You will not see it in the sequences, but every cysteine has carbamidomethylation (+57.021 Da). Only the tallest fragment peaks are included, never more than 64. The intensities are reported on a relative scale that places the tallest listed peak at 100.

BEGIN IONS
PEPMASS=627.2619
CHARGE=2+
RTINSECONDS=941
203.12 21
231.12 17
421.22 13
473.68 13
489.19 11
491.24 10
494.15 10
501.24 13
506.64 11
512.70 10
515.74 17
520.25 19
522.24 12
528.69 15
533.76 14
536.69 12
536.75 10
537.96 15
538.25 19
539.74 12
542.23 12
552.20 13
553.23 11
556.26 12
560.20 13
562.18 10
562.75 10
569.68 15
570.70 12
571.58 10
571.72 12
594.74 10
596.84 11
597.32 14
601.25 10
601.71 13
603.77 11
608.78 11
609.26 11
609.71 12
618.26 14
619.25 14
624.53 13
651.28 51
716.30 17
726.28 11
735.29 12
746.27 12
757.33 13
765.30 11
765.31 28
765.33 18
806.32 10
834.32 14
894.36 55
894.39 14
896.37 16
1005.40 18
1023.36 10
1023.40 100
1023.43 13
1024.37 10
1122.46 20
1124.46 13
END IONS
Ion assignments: y9 1023.40, y8 894.36, y6 651.28, y7 765.31, a2 203.12, y10 1122.46, y9-H2O 1005.40, b2 231.12, b7 834.32, parent-H2O(2+) 618.26, y10-NH3(2+) 553.23, b4 489.19, a7 806.32, y5 491.24
Candidates:
1. MVEENCASADK - 0.99
Modifications: only the fixed ones | Chemical formula: C48H80N14O21S2 | Calculated monoisotopic mass: 1252.5064 Da | Precursor error: +2.3 ppm | Source protein: 4Fe-4S ferredoxin-type domain-containing protein (NEF87_003629, A0ABY6HXR5) | Protein positions: 257-267 | Species: Candidatus Lokiarchaeum

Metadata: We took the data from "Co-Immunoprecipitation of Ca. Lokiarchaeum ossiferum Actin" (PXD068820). The specimen is from Candidatus Lokiarchaeum ossiferum. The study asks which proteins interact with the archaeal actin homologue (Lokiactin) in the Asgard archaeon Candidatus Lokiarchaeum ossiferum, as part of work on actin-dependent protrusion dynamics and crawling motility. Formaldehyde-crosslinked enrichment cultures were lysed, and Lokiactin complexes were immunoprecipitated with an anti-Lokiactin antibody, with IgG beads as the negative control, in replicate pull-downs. Mild formaldehyde crosslinking, detergent lysis, anti-Lokiactin or IgG magnetic-bead IP; on-bead LysC/trypsin digestion, C18 StageTips; nanoLC (Aurora C18, 60 min gradient) on timsTOF HT in DDA-PASEF mode; FragPipe label-free quantification. Enzyme: trypsin. Acquisition instrument: timsTOF HT.